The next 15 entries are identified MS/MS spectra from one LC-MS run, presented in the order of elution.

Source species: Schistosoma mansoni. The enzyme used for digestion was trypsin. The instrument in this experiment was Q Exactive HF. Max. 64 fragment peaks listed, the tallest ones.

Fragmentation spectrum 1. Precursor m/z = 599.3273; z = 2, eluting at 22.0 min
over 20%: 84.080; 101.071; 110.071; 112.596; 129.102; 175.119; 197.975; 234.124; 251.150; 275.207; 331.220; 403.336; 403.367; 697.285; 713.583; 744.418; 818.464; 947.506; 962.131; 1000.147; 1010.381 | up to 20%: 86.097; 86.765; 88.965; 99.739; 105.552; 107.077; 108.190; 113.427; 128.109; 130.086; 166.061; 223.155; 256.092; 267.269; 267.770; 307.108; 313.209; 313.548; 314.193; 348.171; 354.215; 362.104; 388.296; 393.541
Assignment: LHESVDEIKK [0.90]
Order taken from the database: L1-H2, S4-E7
Annotated peaks: {"immonium K-NH3": 84.080, "immonium L/I": 86.097, "immonium H": 110.071, "y1-H2O": 129.102, "y1-NH3": 130.086, "a2": 223.155, "b2": 251.150, "y2": 275.207, "y3": 388.296, "y7": 818.464, "y8": 947.506}

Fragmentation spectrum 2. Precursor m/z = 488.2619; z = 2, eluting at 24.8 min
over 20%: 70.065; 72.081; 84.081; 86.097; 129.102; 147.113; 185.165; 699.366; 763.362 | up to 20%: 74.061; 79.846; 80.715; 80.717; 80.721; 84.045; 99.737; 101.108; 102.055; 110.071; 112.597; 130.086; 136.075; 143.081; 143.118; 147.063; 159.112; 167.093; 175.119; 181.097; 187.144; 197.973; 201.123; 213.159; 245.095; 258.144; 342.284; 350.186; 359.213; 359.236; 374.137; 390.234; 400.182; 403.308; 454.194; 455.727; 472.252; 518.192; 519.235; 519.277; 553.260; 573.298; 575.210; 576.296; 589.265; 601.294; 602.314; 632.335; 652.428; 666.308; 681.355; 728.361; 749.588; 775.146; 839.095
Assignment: IVPM[Oxidation]ESGVK [0.99]
Protein's organism: Schistosoma mansoni; Order taken from the database: I1-V2, S6-V8
Annotated peaks: {"immonium P": 70.065, "immonium V": 72.081, "immonium E-H2O": 84.045, "immonium K-NH3": 84.081, "immonium L/I": 86.097, "immonium K": 101.108, "immonium E": 102.055, "y1-H2O": 129.102, "y1-NH3": 130.086, "y1": 147.113, "a2": 185.165, "b2": 213.159, "int(PM[Oxidation])": 245.095, "int(PM[Oxidation]E)": 374.137, "y4": 390.234, "int(PM[Oxidation]ESG)": 518.192, "y5": 519.277, "y6-CH4SO": 602.314, "y6": 666.308, "y7-CH4SO": 699.366, "y7": 763.362}

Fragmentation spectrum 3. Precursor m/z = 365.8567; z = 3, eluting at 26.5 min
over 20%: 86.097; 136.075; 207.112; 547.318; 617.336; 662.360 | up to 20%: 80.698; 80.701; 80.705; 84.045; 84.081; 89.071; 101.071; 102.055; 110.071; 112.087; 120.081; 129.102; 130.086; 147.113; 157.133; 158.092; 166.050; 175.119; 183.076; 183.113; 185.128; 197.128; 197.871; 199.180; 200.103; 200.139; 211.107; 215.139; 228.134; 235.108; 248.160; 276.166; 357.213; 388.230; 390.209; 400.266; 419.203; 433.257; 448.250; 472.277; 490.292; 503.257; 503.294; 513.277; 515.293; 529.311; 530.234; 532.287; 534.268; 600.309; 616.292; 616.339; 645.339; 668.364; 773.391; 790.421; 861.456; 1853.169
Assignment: AYAQFDRPK [0.99]
Order taken from the database: A1-Y2, R7-P8
Annotated peaks: {"immonium Q-NH3": 84.045, "immonium K-NH3": 84.081, "immonium Q": 101.071, "immonium R-NH3": 112.087, "immonium F": 120.081, "y1-H2O": 129.102, "y1-NH3": 130.086, "immonium Y": 136.075, "y1": 147.113, "a2": 207.112, "b2": 235.108, "y3": 400.266, "int(FDR)": 419.203, "y4": 515.293, "y5-NH3": 645.339, "y5": 662.360, "y6-NH3": 773.391, "y6": 790.421, "y7": 861.456}

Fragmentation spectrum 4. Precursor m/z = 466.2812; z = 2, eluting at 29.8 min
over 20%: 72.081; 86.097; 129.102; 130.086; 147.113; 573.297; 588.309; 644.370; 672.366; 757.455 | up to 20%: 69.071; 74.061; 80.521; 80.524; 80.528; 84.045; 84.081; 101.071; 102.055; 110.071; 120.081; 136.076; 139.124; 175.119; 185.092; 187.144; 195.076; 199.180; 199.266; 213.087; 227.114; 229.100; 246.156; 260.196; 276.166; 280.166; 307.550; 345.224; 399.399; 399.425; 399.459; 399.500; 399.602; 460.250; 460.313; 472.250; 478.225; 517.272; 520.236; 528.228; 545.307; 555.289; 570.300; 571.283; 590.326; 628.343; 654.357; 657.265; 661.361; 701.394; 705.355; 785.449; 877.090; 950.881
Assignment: SRLDTVIK [0.95]
Protein's organism: Schistosoma mansoni; Order taken from the database: S1-D4
Annotated peaks: {"immonium V": 72.081, "immonium T": 74.061, "immonium K-NH3": 84.081, "immonium L/I": 86.097, "y1-H2O": 129.102, "y1-NH3": 130.086, "y1": 147.113, "b2-NH3": 227.114, "y2": 260.196, "y4": 460.313, "b4": 472.250, "b5-H2O": 555.289, "b5": 573.297, "a6": 644.370, "b6-H2O": 654.357, "b6": 672.366, "a7": 757.455, "b7": 785.449}
Further peaks fit a co-eluting peptide: ETIQDVAR, 2+, precursor 466.25. Ions: y1 175.119, y2 246.156, y3 345.224, y4 460.250, y5 588.309, y6 701.394

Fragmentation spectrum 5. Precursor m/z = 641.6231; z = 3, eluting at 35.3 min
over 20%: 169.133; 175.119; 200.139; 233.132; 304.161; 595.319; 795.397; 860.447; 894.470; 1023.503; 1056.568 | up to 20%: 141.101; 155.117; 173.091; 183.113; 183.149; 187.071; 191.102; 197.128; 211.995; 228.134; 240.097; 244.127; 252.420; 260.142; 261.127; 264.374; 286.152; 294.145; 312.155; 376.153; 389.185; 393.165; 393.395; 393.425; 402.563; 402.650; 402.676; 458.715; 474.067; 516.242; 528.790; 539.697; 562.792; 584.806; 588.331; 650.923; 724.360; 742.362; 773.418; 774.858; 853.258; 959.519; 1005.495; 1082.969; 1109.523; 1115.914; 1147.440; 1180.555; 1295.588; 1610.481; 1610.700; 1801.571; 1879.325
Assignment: M[Oxidation]LDAEDM[Oxidation]VNTVRPDER [0.90]
Protein's organism: Schistosoma mansoni; Order taken from the database: M1-L2, A4-R12, P13-D14
Annotated peaks: {"y1": 175.119, "b2-CH4SO": 197.128, "a2": 233.132, "b2": 261.127, "y2-H2O": 286.152, "y2": 304.161, "b3-CH4SO": 312.155, "b3": 376.153, "y4": 516.242}
Further peaks fit a co-eluting peptide: MKEVAESYLGR, 2+, precursor 641.83. Ions: b2 260.142, b3 389.185, y5 595.319, y6 724.360, y7 795.397, y8 894.470, y9 1023.503

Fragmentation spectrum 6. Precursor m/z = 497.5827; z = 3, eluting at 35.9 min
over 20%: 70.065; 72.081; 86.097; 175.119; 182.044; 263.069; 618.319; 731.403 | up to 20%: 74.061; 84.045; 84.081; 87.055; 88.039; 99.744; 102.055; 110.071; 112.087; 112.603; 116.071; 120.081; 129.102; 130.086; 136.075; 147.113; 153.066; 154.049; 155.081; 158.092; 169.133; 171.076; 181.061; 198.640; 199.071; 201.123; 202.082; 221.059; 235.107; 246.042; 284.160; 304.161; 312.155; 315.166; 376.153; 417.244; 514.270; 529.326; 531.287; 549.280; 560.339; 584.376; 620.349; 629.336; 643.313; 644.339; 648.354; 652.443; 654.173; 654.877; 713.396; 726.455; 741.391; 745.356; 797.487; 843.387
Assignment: RATNAEAEVAAMTR [0.90]
Order taken from the database: R1-A5, A7-E8, A10-T13
Annotated peaks: {"immonium V": 72.081, "immonium T": 74.061, "immonium E-H2O": 84.045, "immonium N": 87.055, "immonium E": 102.055, "immonium R-NH3": 112.087, "y1-NH3": 158.092, "y1": 175.119, "b5": 514.270, "y5": 549.280, "b6": 643.313, "y6": 648.354, "b8": 843.387}
Further peaks fit a co-eluting peptide: DM[Oxidation]LSNLER, 2+, precursor 497.23. Ions: b2 263.069, y2 304.161, b3 376.153, y3 417.244, y4 531.287, y5 618.319, y6 731.403

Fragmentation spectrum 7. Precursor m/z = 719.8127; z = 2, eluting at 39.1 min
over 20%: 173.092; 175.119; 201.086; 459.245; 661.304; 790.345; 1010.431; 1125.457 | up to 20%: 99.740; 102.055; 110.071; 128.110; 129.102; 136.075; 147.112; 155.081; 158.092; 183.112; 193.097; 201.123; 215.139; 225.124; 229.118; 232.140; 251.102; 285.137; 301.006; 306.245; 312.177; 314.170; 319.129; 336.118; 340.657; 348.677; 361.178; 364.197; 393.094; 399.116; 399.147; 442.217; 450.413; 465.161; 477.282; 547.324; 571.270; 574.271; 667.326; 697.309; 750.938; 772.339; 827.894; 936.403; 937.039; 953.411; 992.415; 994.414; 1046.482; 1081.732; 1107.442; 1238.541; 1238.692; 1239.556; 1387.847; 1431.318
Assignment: AEIDGYESDFHR [0.99]
Protein's organism: Schistosoma mansoni; Order taken from the database: A1-E2
Annotated peaks: {"immonium E": 102.055, "immonium H": 110.071, "immonium Y": 136.075, "y1-NH3": 158.092, "a2": 173.092, "y1": 175.119, "b2": 201.086, "int(ID-CO)": 201.123, "int(ID)": 229.118, "y2": 312.177, "b3": 314.170, "int(DGY)": 336.118, "y3-NH3": 442.217, "y3": 459.245, "int(DGYE)": 465.161, "y4": 574.271, "y5": 661.304, "y6-H2O": 772.339, "y6": 790.345, "y7": 953.411, "y8-H2O": 992.415, "y8": 1010.431, "y9-H2O": 1107.442, "y9": 1125.457, "y10": 1238.541}

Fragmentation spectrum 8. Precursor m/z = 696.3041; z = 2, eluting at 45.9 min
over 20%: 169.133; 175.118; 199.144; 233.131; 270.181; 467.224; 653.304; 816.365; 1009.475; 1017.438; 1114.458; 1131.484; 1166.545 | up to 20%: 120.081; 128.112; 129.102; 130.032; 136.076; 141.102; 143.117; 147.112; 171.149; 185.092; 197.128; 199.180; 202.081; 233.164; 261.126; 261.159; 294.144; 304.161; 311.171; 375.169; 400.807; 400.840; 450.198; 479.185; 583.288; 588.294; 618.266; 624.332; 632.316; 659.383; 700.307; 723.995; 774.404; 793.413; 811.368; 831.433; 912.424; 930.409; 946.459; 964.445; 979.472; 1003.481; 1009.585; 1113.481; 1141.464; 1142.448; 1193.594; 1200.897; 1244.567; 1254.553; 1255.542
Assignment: M[Oxidation]LNSNYWYER [0.99]
Protein's organism: Schistosoma mansoni; Order taken from the database: none
Annotated peaks: {"immonium Y": 136.076, "y1": 175.118, "b2-CH4SO": 197.128, "int(NS)": 202.081, "a2": 233.131, "b2": 261.126, "y2": 304.161, "b3-CH4SO": 311.171, "b3": 375.169, "y3-NH3": 450.198, "y3": 467.224, "int(NSNY)": 479.185, "y4": 653.304, "y5": 816.365, "y6": 930.409, "y7": 1017.438, "y8-H2O": 1113.481, "y8-NH3": 1114.458, "y8": 1131.484, "y9": 1244.567}
Further peaks fit a co-eluting peptide: VVALPSQNC[Carbamidomethyl]LYK, 2+, precursor 696.37. Ions: y1 147.112, b2 199.144, b3 270.181, y4 583.288, y7 912.424, y8 1009.475, y10 1193.594

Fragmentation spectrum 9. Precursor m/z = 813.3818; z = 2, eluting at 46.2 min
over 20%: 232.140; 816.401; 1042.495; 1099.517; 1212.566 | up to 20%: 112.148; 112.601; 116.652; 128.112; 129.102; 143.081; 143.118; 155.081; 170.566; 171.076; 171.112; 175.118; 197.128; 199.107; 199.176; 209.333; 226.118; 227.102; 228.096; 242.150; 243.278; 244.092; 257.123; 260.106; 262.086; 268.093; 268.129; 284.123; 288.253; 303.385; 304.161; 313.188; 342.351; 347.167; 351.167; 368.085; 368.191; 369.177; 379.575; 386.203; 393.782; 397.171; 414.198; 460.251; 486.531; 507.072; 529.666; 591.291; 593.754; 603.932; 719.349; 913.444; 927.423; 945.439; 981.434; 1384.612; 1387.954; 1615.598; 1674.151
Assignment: GLAGDP[Oxidation]GPEPQMLDGR [0.99]
Order taken from the database: G1-L2, G4-D5
Annotated peaks: {"int(P[Oxidation]G-CO)": 143.081, "a2": 143.118, "int(GP)": 155.081, "int(P[Oxidation]G)": 171.076, "b2": 171.112, "y1": 175.118, "int(PE-CO)": 199.107, "int(PQ)": 226.118, "int(PE)": 227.102, "y2": 232.140, "b3": 242.150, "int(AGD)": 244.092, "int(QM)": 260.106, "int(P[Oxidation]GP)": 268.129, "int(GPE)": 284.123, "y3": 347.167, "a5": 386.203, "int(P[Oxidation]GPE)": 397.171, "b5": 414.198, "y4": 460.251, "y5": 591.291, "y6": 719.349, "y7": 816.401, "y8": 945.439, "y9": 1042.495, "y10": 1099.517, "y11": 1212.566, "y13": 1384.612}

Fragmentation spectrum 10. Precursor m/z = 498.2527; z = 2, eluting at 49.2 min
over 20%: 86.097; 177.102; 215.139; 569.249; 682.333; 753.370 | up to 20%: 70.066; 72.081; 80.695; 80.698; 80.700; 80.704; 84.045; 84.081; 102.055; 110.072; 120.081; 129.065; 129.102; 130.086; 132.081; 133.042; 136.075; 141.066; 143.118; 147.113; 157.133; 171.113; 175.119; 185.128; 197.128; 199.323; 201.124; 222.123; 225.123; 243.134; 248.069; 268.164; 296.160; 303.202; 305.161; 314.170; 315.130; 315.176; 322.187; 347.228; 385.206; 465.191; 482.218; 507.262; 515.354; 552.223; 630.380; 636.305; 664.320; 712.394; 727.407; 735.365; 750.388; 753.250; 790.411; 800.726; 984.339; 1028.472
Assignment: ELALSC[Carbamidomethyl]FR [0.99]
Order taken from the database: E1-L2
Annotated peaks: {"immonium E-H2O": 84.045, "immonium L/I": 86.097, "a1": 102.055, "immonium F": 120.081, "immonium C(cam)": 133.042, "int(LA-CO)": 157.133, "y1": 175.119, "int(LA)": 185.128, "int(LS)": 201.124, "a2": 215.139, "b2-H2O": 225.123, "b2": 243.134, "int(SC[Carbamidomethyl])": 248.069, "b3-H2O": 296.160, "y2-NH3": 305.161, "b3": 314.170, "y2": 322.187, "y3-NH3": 465.191, "y3": 482.218, "y4-NH3": 552.223, "y4": 569.249, "y5-H2O": 664.320, "y5": 682.333, "y6-H2O": 735.365, "y6": 753.370}
Further peaks fit a co-eluting peptide: NEAEIGGALEC[Carbamidomethyl]SLK, 3+, precursor 497.57. Ions: y1 147.113, b3 315.130, y3 347.228, y4 507.262, y5 636.305

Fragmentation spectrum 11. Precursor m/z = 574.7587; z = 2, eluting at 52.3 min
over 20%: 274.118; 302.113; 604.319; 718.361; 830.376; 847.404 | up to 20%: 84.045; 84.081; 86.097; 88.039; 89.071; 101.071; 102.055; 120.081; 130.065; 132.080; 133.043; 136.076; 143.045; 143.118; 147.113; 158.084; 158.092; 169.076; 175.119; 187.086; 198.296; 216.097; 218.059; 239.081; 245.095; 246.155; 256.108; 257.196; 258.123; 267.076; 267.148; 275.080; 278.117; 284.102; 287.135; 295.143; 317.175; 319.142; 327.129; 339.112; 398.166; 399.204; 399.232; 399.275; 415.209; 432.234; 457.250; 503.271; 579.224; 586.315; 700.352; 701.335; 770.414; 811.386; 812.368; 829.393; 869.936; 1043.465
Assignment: DWENTAWAR [0.99]
Protein's organism: Schistosoma mansoni; Order taken from the database: D1-W2
Annotated peaks: {"immonium E-H2O": 84.045, "a1": 88.039, "immonium E": 102.055, "y1-NH3": 158.092, "y1": 175.119, "int(NT)": 216.097, "y2": 246.155, "int(AW)": 258.123, "a2": 274.118, "b2-H2O": 284.102, "int(NTA)": 287.135, "b2": 302.113, "y3-NH3": 415.209, "y3": 432.234, "y4": 503.271, "y5": 604.319, "y6-H2O": 700.352, "y6-NH3": 701.335, "y6": 718.361, "y7-H2O": 829.393, "y7-NH3": 830.376, "y7": 847.404}

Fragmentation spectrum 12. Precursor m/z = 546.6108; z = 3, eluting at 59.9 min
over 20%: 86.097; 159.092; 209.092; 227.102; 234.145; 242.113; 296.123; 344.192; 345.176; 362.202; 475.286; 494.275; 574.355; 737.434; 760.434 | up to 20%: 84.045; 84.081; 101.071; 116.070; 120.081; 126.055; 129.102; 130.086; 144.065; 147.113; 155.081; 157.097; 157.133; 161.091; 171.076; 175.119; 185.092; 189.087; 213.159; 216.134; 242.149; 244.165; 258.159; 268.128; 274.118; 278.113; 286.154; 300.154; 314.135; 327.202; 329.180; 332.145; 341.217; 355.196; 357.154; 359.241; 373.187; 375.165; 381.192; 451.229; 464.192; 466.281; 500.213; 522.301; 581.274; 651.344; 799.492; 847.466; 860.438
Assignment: LADLIEM[Oxidation]NAEYIAR [0.90]
Order taken from the database: L1-D3, L4-A9, I12-A13
Annotated peaks: {"immonium E-H2O": 84.045, "immonium L/I": 86.097, "a2": 157.133, "y1": 175.119, "b3": 300.154, "y3": 359.241, "y4": 522.301, "y5": 651.344}

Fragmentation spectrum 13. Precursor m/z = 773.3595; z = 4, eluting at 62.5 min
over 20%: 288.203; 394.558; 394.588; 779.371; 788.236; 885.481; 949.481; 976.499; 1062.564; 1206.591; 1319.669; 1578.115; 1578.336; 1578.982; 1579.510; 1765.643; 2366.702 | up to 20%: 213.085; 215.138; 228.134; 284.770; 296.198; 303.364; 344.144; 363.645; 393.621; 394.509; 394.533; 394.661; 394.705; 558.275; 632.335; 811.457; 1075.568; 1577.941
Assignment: ITVEDPDPDDDDNKC[Carbamidomethyl]SVLIGLM[Oxidation]QTDIR [0.90]
Order taken from the database: I1-T2, V3-D5, P6-L18, G20-L21, Q23-D25, I26-R27
Annotated peaks: {"b2": 215.138, "y2": 288.203, "b3-H2O": 296.198, "int(VED)": 344.144, "b5": 558.275, "y5": 632.335, "y6": 779.371, "y8-CH4SO": 885.481, "y8": 949.481, "y9": 1062.564}

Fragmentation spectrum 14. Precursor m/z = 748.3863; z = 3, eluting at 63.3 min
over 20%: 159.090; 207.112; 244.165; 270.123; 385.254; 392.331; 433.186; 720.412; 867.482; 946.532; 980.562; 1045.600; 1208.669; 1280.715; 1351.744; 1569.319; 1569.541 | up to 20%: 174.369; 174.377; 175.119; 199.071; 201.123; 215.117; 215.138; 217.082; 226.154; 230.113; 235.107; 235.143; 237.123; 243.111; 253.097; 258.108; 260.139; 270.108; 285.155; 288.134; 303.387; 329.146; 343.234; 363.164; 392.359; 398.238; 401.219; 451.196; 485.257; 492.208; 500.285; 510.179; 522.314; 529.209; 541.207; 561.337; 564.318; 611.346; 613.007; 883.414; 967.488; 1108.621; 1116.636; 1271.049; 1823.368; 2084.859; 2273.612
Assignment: AYQEASEIAATQLFPTHPIR [0.99]
Protein's organism: Schistosoma mansoni; Order taken from the database: A1-Y2, A5-I8, A10-T11, P15-T16, P18-I19
Annotated peaks: {"y1": 175.119, "a2": 207.112, "b2": 235.107, "int(QEA)": 329.146, "b3": 363.164, "y3": 385.254, "b4": 492.208, "y4": 522.314, "y6": 720.412, "y7": 867.482, "y8": 980.562, "y9": 1108.621, "y11": 1280.715, "y12": 1351.744}
Further peaks fit a co-eluting peptide: WTYVGQSIAFVPK, 2+, precursor 748.40. Ions: y2 244.165, b2 288.134, y3 343.234, b3 451.196, y5 561.337, y9 946.532, y10 1045.600, y11 1208.669

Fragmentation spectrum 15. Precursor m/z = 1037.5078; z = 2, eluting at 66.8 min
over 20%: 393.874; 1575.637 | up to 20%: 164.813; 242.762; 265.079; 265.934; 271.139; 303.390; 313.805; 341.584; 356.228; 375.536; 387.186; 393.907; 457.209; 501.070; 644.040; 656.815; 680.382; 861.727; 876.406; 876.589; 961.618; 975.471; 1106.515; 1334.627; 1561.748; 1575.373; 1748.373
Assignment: VGNLEVQDLMVGDEASELR [0.90]
Order taken from the database: V1-N3, L4-E5, V6-Q7, D8-L9, G12-R19
Annotated peaks: {"b3": 271.139, "y8": 876.406, "y9": 975.471, "y10": 1106.515, "y12": 1334.627, "y14": 1561.748}